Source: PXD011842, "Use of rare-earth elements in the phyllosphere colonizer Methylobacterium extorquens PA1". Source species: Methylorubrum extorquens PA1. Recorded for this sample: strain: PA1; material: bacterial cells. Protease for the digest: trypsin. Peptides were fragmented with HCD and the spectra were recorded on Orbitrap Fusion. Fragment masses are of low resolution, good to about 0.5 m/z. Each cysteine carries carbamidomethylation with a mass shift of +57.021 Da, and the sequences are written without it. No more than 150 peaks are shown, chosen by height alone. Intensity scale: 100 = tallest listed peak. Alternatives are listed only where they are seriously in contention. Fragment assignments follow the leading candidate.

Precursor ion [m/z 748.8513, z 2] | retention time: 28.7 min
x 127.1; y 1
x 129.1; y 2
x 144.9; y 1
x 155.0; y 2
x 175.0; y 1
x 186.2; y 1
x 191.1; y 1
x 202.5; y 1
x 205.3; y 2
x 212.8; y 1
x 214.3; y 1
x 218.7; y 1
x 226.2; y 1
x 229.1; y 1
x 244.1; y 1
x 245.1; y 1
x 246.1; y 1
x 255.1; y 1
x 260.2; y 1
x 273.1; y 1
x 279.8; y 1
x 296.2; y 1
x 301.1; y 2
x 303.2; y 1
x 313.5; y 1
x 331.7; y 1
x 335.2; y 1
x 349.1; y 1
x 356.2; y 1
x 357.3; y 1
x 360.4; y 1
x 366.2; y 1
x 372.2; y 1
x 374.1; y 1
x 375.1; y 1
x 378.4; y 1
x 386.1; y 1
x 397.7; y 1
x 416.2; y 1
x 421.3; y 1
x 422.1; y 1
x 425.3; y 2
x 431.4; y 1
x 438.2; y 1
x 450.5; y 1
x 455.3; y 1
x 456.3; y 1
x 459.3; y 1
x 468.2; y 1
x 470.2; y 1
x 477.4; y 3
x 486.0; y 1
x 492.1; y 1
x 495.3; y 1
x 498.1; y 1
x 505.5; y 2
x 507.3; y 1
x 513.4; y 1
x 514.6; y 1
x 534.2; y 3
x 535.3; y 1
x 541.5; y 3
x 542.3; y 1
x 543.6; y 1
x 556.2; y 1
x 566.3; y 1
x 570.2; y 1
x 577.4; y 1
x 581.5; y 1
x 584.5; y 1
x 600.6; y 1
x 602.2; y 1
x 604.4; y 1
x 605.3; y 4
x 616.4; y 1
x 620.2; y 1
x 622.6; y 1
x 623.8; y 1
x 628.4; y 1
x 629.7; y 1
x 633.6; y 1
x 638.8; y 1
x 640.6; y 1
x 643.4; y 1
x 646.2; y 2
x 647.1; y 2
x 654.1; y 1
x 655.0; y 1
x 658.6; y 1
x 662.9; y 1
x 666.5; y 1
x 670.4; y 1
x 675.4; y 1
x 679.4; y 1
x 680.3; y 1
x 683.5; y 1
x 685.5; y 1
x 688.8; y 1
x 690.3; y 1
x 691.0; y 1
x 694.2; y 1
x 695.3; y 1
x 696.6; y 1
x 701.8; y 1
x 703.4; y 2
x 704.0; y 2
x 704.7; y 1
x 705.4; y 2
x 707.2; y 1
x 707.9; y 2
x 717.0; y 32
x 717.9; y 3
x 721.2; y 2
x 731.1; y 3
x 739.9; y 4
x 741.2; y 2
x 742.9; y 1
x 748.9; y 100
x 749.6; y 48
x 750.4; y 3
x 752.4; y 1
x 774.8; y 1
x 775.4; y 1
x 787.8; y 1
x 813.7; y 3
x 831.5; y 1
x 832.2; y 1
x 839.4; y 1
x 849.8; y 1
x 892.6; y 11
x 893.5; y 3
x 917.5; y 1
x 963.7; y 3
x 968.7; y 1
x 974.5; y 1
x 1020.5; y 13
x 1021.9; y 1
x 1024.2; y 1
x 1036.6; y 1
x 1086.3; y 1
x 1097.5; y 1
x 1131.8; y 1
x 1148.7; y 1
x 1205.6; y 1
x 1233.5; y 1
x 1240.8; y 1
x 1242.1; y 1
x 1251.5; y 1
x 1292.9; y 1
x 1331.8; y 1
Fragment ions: 666.5 y5; 892.6 y7 +PE; 963.7 y8 +A; 1020.5 y9 +G; 1292.9 y12 +SGK; 205.3 b2 +M[Oxidation]G; 477.4 b5 +SGK; 534.2 b6 +G; 605.3 b7 +A; 685.5 b8-NH3; 813.7 b9-H2O; 739.9 parent-H2O^2; 535.3 b6 isotope; 893.5 y7 isotope
Best candidate: M[Oxidation]GSGKGAPEYWAAR [near certain]
PTMs: oxidation on M1 | Calculated mass: 1495.6878 Da | Share of listed intensity explained: 14% | Bonds covered: 5 of 13 | From protein: Large ribosomal subunit protein uL16 (rplP, A9W4Q8) | Species: Methylorubrum extorquens | Neutral mass: 1495.688 Da | Residues the ladder does not order: M1-G2, S3-K5, P8-E9, Y10-R14